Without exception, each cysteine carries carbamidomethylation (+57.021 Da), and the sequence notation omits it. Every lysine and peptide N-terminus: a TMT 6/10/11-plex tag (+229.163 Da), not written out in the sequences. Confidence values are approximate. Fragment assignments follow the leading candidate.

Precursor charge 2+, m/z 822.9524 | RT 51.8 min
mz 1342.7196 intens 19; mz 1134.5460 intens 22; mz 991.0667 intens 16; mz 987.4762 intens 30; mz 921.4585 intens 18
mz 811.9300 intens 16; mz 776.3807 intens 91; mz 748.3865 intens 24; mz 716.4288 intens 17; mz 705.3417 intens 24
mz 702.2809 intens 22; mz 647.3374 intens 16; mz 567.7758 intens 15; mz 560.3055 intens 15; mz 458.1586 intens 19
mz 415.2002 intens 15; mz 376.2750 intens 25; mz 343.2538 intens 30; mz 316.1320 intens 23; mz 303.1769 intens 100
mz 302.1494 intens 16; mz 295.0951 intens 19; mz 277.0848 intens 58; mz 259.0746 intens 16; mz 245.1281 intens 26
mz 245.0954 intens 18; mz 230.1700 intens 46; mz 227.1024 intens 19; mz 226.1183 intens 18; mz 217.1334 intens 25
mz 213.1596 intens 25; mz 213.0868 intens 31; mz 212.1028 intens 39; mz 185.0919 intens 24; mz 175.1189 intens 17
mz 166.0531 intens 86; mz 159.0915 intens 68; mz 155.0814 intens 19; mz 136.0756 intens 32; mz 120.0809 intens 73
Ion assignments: y1 = 175.1189 | y2 = 303.1769 | b1 = 343.2538 | b10 = 1342.7196 | y7-H2O^2 = 415.2002 | cleaved tag = 230.1700
Match: INELVNLAMDQR (prob. 90%)
Mods: only the fixed ones | Precursor error: +2.1 ppm | Share of listed intensity explained: 18% | Bonds covered: 3 of 11 | Protein match: Ferritin (DQK91_21465, A0A6P1ZDQ8) | Protein positions: 101-112 | Stretches of unproven order: N2-D10

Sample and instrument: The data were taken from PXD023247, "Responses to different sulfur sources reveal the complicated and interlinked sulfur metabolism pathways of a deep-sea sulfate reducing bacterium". This sample is of Oceanidesulfovibrio marinus origin. Sample conditions: run type: fraction series; strain: CS1; material: cells. enzyme=trypsin. Mass spectrometer: Q Exactive Plus. Fragmentation method: HCD.